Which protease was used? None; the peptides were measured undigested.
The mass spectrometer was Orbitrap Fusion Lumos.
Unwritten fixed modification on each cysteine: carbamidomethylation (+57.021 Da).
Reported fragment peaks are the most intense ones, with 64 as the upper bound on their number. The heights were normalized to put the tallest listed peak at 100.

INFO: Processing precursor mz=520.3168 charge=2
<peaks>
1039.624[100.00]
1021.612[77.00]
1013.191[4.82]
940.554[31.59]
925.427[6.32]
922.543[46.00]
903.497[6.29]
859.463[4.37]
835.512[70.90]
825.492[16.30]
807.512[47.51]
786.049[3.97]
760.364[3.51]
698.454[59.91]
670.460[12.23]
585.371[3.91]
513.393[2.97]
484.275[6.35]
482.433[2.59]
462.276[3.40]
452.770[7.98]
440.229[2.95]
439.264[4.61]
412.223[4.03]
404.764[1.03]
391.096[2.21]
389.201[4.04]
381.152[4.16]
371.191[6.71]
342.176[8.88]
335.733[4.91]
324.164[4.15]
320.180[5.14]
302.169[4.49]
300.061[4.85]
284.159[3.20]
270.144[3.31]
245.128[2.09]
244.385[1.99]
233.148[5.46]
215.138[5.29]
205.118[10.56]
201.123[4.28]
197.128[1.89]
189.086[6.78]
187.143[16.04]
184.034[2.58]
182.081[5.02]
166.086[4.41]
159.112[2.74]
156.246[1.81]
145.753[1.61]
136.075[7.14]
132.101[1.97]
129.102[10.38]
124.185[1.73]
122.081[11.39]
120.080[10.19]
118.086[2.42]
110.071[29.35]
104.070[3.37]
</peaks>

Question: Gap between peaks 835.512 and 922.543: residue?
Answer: A difference of 87.031 is observed; it matches serine (S), residue mass 87.032.

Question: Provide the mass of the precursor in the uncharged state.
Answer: 1038.619 Da, which is the difference m/z − 1.00728 multiplied by 2.

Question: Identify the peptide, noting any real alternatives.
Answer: TLLRTIHSV
Assignment confidence: very strong, 99%
Runners-up: n/a

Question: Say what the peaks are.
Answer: y1 (118.086), y2 (205.118), y3 (342.176), y7 (825.492), b2 (215.138), b5 (585.371), b6 (698.454), b7 (835.512), b8 (922.543), y3-H2O (324.164), b2-H2O (197.128), b8-H2O²⁺ (452.770), a2 (187.143), a6 (670.460), a7 (807.512), prec (1039.624), imm H (110.071)

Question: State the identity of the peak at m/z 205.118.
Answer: m/z 205.118 corresponds to y2, i.e. the last 2 residues (SV), charge 1+.

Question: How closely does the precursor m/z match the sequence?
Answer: From the calculated m/z, 520.3166, an error of +0.5 ppm follows.

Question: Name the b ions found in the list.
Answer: b2, b5, b6, b7 and b8.

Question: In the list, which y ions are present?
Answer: y1, y2, y3 and y7.